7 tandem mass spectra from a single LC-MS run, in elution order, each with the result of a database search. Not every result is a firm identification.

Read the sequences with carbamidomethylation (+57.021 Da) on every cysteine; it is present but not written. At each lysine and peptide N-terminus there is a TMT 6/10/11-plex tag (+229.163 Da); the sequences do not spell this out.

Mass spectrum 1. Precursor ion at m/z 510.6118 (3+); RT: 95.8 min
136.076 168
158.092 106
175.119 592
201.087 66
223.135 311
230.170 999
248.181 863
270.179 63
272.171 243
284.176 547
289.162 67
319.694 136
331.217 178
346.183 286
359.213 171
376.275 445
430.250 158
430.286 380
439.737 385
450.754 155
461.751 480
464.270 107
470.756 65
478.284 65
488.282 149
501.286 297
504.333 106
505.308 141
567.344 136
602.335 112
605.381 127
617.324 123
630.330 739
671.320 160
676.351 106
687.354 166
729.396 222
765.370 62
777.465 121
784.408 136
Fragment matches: 175.119: y1, 331.217: y2, 450.754: y7^2, 359.213: b1, 430.250: b2, 501.286: b3, 630.330: b4, 729.396: b5, 158.092: y1-17, 671.320: y5-17, 784.408: y6-17, 602.335: a4, 230.170: cleaved tag
Shortlist: {"EAAEVLQNN[Deamidated]RR": "weak, 50%", "EAAEVLQN[Deamidated]NRR": "very weak, 30%", "EAAEVLQ[Deamidated]NNRR": "very weak, 15%"}
Species: Homo sapiens

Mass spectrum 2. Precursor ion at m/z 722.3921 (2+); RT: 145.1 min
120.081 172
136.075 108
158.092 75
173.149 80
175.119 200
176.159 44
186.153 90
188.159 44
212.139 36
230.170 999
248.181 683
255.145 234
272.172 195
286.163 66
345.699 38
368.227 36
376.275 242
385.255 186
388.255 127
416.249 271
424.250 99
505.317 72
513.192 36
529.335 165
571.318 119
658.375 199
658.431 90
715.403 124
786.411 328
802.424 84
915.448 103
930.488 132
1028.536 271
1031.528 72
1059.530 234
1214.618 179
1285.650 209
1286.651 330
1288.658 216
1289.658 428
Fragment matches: 175.119: y1, 272.172: y2, 385.255: y3, 786.411: y7, 915.448: y8, 1028.536: y9, 416.249: b1, 529.335: b2, 658.375: b3, 715.403: b4, 802.424: b5, 930.488: b6, 1059.530: b7, 158.092: y1-17, 255.145: y2-17, 368.227: y3-17, 388.255: a1, 1031.528: a7, 230.170: cleaved tag
Shortlist: {"WLQ[Deamidated]GSQELPR": "very strong, 99%"}
Molecular formula: C62[13C]4H103N16[15N]O19
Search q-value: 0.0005
Residues the ladder does not order: none

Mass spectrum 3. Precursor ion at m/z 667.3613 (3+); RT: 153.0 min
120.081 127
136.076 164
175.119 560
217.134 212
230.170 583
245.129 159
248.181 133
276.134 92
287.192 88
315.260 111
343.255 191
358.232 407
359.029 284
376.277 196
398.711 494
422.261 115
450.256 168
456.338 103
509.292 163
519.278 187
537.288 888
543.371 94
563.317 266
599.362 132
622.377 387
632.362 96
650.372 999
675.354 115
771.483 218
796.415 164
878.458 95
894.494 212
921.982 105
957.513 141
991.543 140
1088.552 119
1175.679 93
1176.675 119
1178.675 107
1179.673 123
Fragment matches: 175.119: y1, 358.232: y6^2, 675.354: y12^2, 287.192: b1, 450.256: b2, 537.288: b3, 650.372: b4, 894.494: b6, 599.362: y5-17, 957.513: y9-17, 1088.552: y10-17, 519.278: b3-18, 632.362: b4-18, 422.261: a2, 509.292: a3, 622.377: a4, 217.134: int. PF-28, 245.129: int. PF, 120.081: immonium F, 136.076: immonium Y, 230.170: cleaved tag
Shortlist: {"GYSIPFMGSDVSVVRR picked at isotope +1": "strong, 90%"}
Molecular formula: C86[13C]4H144N23[15N]O25S
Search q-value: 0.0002
Species: Homo sapiens
Residues the ladder does not order: P5-F6, M7-D10, V11-R15

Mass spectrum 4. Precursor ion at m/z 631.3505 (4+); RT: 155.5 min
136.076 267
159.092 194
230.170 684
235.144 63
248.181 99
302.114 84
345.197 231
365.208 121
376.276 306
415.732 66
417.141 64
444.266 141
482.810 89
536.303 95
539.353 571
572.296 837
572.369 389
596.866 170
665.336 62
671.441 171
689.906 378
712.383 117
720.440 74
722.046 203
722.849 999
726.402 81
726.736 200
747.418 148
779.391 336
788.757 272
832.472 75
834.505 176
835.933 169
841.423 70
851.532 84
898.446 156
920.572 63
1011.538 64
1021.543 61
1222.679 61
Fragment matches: 376.276: y1, 851.532: y5, 482.810: y6^2, 539.353: y7^2, 596.866: y8^2, 689.906: y9^2, 747.418: y10^2, 832.472: y12^2, 726.402: y16^3, 345.197: b1, 444.266: b2, 365.208: b4^2, 572.296: b8^2, 665.336: b9^2, 722.849: b10^2, 779.391: b11^2, 835.933: b12^2, 572.369: y3-17, 671.441: y4-17, 834.505: y5-17, 712.383: b4-17, 841.423: b5-17, 898.446: b6-17, 1011.538: b7-17, 302.114: int. DW, 417.141: int. DWD, 136.076: immonium Y, 159.092: immonium W, 230.170: cleaved tag, 726.736: y16^3 iso1
Shortlist: {"DVEREGLDWDLIYVGRK picked at isotope +1": "very strong, 99%"}
Molecular formula: C108[13C]8H183N27[15N]2O33
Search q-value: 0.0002
Species: Homo sapiens
Residues the ladder does not order: E3-R4, G6-L7, Y13-R16

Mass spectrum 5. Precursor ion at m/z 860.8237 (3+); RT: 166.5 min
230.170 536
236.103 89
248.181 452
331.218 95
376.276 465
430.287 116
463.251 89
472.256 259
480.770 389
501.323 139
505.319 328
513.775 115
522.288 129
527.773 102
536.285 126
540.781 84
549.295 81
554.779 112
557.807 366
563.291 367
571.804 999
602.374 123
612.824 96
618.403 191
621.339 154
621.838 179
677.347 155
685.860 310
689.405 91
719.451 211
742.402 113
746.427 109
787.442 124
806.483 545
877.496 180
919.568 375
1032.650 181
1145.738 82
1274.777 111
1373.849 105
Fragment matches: 376.276: y1, 505.319: y2, 618.403: y3, 719.451: y4, 806.483: y5, 919.568: y6, 1032.650: y7, 1145.738: y8, 1274.777: y9, 1373.849: y10, 331.218: b1, 430.287: b2, 501.323: b3, 602.374: b4, 689.405: b5, 746.427: b6, 230.170: cleaved tag
Shortlist: {"TVATSGNM[Oxidation]QAVELLLSTLEK picked at isotope +1": "strong, 85%"}
Molecular formula: C106[13C]8H197N25[15N]2O37S
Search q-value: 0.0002
Species: Homo sapiens
Residues the ladder does not order: N7-A10

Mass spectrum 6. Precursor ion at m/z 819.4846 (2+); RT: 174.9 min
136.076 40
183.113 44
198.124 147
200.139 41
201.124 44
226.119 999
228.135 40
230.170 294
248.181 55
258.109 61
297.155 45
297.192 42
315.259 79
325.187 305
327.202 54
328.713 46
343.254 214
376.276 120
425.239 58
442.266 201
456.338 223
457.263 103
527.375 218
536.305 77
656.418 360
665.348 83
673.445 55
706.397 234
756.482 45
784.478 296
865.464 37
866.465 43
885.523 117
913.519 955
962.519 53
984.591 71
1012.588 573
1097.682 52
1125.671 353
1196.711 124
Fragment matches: 442.266: y4, 343.254: b1, 456.338: b2, 527.375: b3, 656.418: b4, 784.478: b5, 913.519: b6, 1012.588: b7, 1125.671: b8, 1196.711: b9, 327.202: y3-18, 425.239: y4-17, 315.259: a1, 756.482: a5, 885.523: a6, 984.591: a7, 1097.682: a8, 198.124: int. PQ-28, 200.139: int. QV-28, 226.119: int. PQ, 228.135: int. QV, 258.109: int. EQ, 297.155: int. APQ, 325.187: int. PQV, 230.170: cleaved tag
Shortlist: {"LLAEQEVLAPQVV": "very strong, 99%"}
Molecular formula: C72[13C]4H129N16[15N]O22
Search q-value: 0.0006
Species: Homo sapiens
Peptide ends: one end was not made by the enzyme
Residues the ladder does not order: P10-V13

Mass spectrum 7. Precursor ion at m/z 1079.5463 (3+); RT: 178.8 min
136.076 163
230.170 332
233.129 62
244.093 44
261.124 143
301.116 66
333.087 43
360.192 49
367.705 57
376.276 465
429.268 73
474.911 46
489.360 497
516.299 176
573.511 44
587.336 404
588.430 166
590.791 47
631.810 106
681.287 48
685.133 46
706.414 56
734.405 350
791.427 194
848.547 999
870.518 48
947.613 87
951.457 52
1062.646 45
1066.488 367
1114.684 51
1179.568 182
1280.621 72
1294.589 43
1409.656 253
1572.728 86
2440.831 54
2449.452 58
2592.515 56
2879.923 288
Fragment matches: 376.276: y1, 489.360: y2, 588.430: y3, 848.547: y5, 947.613: y6, 1062.646: y7, 429.268: b3, 516.299: b4, 587.336: b5, 734.405: b6, 791.427: b7, 951.457: b8, 1066.488: b9, 1179.568: b10, 1280.621: b11, 1409.656: b12, 1572.728: b13, 706.414: a6, 233.129: int. PY-28, 244.093: int. QD, 261.124: int. PY, 301.116: int. GQD, 333.087: int. GCD, 360.192: int. VPY, 136.076: immonium Y, 230.170: cleaved tag
Shortlist: {"GAASAFGCDLTEYLESSGQDVPYVLK picked at isotope +1": "very strong, 99%"}
Molecular formula: C138[13C]8H225N31[15N]2O47S
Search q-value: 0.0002
Species: Homo sapiens
Residues the ladder does not order: G1-A3, L14-Q19, P22-Y23

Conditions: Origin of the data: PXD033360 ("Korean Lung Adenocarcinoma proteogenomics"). The analysed material came from Homo sapiens. Recorded for this sample: material: lung tissue; clinical group: never-smoker lung adenocarcinoma without EGFR or ALK alteration; extract: tryptic peptides, high-pH reversed-phase fraction, global proteome; fraction: 15. The enzyme used for digestion was trypsin. Fragmentation was carried out by HCD, with Q Exactive as the instrument.